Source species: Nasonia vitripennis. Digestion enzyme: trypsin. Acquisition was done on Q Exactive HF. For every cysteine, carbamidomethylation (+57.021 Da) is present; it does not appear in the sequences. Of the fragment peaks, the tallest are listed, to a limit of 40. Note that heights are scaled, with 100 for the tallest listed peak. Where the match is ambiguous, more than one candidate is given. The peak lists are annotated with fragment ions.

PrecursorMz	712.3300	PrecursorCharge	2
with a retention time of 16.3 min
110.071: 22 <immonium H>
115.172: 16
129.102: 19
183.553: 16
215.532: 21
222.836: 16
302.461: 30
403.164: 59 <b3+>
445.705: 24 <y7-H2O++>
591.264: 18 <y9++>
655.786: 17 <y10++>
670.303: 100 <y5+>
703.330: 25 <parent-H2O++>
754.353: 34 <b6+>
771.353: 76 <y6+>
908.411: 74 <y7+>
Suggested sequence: IECLHTPCHTR (0.99)
Calculated mass: 1422.6496 Da | Share of listed intensity explained: 79% | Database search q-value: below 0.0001 | Source protein: hydroxyacylglutathione hydrolase (100118152, A0A7M7G347) | Location: 149-159 | Observed mass: 1422.645 Da